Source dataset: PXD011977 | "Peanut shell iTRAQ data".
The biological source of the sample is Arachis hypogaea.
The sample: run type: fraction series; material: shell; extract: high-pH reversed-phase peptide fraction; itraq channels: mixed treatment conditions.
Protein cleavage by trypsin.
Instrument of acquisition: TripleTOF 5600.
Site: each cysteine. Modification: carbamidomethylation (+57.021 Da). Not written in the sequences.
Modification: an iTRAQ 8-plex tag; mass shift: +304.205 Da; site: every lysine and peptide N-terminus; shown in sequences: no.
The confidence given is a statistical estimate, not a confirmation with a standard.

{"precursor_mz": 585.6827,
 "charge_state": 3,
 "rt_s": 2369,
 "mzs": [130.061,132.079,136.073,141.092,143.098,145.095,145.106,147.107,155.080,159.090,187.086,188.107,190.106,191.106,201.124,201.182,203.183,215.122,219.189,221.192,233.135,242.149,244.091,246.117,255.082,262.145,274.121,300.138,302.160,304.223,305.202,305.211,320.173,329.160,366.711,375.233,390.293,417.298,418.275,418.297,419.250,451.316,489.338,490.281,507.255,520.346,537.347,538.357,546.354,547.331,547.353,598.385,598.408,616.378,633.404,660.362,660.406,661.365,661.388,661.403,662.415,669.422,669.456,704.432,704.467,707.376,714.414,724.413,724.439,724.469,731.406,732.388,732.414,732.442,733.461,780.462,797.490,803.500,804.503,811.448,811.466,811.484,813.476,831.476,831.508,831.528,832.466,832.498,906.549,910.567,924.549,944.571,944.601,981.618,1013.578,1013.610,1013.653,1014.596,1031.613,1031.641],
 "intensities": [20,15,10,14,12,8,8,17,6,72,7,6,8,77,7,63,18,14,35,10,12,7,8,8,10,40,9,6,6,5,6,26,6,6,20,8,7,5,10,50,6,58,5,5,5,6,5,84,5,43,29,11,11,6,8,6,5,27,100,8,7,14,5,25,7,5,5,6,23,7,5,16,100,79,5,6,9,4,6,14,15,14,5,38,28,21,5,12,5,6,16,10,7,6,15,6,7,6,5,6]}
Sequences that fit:
- LENAVLSWSK (99%)
PTMs: only the fixed ones
Elemental formula: C66[13C]14H131N19[15N]2O22
Calculated mass: 1754.0188 Da
Mass error: +4.3 ppm
Measured neutral mass: 1754.026 Da
Annotation:
W immonium: 159.090
tag ion: 305.211
b1: 418.297
y1: 451.316
y2-H2O: 520.346
y2: 538.357
b2: 547.331
y9-H2O^2: 660.362
b3: 661.388
b4-H2O: 714.414
y3: 724.439
b4: 732.414
y4: 811.466
b5-H2O: 813.476
b5: 831.476
y5-H2O: 906.549
y5: 924.549
b6: 944.571
b7-H2O: 1013.578
b7-NH3: 1014.596
b7: 1031.613